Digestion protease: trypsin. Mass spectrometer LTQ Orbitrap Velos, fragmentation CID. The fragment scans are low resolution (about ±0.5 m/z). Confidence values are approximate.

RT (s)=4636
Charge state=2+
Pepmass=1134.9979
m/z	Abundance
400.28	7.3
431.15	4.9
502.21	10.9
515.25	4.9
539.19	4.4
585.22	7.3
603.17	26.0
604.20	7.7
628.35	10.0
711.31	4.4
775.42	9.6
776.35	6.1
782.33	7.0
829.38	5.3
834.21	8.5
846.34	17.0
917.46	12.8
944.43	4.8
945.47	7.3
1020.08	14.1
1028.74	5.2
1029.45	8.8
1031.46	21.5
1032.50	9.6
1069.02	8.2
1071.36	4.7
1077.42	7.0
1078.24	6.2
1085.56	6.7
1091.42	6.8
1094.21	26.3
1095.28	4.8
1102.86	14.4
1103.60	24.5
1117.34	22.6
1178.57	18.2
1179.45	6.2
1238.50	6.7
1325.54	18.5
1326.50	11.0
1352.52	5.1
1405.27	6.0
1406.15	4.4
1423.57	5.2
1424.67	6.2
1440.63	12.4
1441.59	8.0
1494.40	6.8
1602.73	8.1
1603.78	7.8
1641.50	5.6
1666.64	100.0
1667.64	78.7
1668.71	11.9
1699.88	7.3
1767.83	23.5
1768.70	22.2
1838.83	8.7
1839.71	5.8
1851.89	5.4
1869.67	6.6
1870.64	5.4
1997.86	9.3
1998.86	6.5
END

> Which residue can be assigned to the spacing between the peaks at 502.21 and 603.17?
The gap is 100.96, which matches threonine (T), residue mass 101.05.

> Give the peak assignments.
y3 +QPR 400.28; y4 +D 515.25; y5 +L 628.35; y6 +M[+15.9949] 775.42; y7 +A 846.34; y8 +A 917.46; y9 +N 1031.46; y10 +F 1178.57; y11 +F 1325.54; y12 +D 1440.63; y14 +PE 1666.64; y14 2+ 834.21; y15 +T 1767.83; y16 +A 1838.83; y18 2+ +M[+15.9949]A 1029.45; y19 2+ +P 1077.42; b4 431.15; b5 +A 502.21; b6 +T 603.17; b9 +PED 944.43; b10 +F 1091.42; b11 +F 1238.50; b12 +N 1352.52; b13 +A 1423.57; b17 1869.67; b18 +Q 1997.86; y18-H2O 2+ 1020.08; b6-H2O 585.22; b17-H2O 1851.89; b6 13C 604.20; y6 13C 776.35; y9 13C 1032.50; y10 13C 1179.45; y11 13C 1326.50; y12 13C 1441.59; y14 13C 1667.64; y15 13C 1768.70; y16 13C 1839.71; b17 13C 1870.64; b18 13C 1998.86

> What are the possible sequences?
DPM[+15.9949]AATPEDFFNAAM[+15.9949]LDQPR
Est. probability: 99%
Alternatives: none

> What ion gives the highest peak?
m/z 1666.64: y14, the last 14 residues (PEDFFNAAMLDQPR), charge 1+.

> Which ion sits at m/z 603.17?
m/z 603.17, ion b6, the first 6 residues (DPMAAT), charge 1+.